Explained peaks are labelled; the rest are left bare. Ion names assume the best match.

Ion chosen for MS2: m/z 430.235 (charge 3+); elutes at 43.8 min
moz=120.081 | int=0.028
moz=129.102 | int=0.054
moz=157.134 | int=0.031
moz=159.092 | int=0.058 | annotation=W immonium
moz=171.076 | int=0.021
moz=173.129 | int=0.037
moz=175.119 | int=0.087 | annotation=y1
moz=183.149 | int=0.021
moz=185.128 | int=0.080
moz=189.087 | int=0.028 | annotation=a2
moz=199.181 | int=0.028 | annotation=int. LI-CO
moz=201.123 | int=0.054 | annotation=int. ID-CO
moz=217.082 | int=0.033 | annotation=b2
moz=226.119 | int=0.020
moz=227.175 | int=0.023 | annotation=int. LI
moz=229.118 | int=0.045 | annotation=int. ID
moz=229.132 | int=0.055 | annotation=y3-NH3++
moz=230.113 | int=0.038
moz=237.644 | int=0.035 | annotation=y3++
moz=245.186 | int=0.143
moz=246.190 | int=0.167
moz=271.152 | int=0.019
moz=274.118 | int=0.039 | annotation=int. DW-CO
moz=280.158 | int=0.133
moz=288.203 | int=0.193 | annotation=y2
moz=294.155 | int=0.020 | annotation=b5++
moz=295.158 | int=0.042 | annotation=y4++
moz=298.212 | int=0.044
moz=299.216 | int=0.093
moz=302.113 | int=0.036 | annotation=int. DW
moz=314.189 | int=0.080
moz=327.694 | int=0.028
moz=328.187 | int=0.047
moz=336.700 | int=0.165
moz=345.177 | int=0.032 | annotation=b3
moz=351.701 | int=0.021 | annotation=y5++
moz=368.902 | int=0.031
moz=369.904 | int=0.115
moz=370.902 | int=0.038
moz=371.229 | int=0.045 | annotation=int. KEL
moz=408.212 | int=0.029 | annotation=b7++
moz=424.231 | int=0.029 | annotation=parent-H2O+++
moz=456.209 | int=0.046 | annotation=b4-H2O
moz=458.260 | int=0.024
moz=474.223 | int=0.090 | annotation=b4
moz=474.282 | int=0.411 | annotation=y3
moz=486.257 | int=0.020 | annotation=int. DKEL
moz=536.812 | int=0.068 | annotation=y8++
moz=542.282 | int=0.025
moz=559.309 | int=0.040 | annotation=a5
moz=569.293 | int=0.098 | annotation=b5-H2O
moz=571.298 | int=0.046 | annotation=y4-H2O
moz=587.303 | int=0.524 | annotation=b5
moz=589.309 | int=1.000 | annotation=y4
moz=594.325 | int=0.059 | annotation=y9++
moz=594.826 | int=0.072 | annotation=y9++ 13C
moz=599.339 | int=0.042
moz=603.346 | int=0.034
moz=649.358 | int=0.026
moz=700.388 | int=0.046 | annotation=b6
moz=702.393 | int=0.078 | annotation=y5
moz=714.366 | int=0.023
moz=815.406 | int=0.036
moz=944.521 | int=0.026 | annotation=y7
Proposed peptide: TDKELIDWLR
Match confidence: near certain, 99%
Matched intensity: 68% | Order not fixed by the main ion series: none

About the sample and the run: Sample conditions: run type: standard. Ions fragmented via HCD. Origin: chemical peptide synthesis.